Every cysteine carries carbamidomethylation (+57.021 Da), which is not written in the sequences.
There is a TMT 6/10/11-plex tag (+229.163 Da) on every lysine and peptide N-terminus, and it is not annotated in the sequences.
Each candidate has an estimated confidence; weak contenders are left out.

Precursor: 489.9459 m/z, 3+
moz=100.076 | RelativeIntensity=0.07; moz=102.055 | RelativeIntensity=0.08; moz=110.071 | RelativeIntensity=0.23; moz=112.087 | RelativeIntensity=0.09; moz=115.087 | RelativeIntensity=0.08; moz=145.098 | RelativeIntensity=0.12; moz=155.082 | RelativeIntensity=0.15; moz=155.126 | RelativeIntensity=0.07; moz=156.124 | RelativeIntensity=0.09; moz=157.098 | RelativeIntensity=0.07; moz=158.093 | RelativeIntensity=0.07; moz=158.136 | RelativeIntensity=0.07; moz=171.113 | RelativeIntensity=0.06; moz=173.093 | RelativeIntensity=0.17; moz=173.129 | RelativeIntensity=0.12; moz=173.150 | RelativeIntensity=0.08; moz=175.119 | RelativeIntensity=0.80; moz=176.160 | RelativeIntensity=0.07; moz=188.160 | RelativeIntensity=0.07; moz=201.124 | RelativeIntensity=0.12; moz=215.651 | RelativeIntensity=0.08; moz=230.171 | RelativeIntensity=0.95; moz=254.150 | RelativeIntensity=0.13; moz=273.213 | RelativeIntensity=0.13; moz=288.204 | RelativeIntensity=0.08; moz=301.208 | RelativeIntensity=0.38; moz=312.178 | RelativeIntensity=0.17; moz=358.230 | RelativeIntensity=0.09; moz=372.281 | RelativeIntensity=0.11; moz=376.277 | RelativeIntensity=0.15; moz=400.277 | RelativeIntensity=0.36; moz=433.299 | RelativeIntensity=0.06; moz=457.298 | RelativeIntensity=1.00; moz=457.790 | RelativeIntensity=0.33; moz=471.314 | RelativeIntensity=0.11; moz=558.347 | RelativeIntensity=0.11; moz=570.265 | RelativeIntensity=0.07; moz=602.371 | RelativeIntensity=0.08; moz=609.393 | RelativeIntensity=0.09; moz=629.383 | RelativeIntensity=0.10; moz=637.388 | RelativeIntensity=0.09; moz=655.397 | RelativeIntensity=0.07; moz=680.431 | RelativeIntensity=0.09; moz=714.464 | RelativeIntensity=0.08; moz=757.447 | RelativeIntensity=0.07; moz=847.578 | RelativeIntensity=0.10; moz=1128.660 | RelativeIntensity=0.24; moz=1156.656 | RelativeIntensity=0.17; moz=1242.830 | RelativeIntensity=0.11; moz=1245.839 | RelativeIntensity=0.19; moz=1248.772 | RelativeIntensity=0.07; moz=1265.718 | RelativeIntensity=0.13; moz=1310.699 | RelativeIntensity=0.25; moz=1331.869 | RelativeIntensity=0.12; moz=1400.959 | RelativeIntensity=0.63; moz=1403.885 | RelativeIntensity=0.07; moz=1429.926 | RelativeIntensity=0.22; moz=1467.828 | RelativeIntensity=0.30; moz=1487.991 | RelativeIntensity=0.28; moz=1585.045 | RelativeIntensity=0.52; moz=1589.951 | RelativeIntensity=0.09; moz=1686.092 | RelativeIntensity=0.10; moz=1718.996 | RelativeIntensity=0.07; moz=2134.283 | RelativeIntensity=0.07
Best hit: GALSALREEHR, high
Error: +0.1 ppm; Cleavages seen: 7 of 10; From protein: Hepatocyte growth factor-regulated tyrosine kinase substrate (HGS, O14964); Position in protein: 482-492; Measured neutral mass: 1466.816 Da
Labelled peaks: 102.055: E immonium | 110.071: H immonium | 112.087: R-NH3 immonium | 158.093: y1-NH3 | 175.119: y1 | 230.171: cleaved tag | 312.178: y2 | 358.230: b2 | 471.314: b3 | 558.347: b4 | 570.265: y4 | 629.383: b5 | 1128.660: a9 | 1156.656: b9 | 1467.828: precursor

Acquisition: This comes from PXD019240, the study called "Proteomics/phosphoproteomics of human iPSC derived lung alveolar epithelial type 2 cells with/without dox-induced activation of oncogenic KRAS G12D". The sample was obtained from Homo sapiens. The sample was digested using trypsin. Instrument = Q Exactive HF-X. Note that fragments of known charge are reported as if singly charged.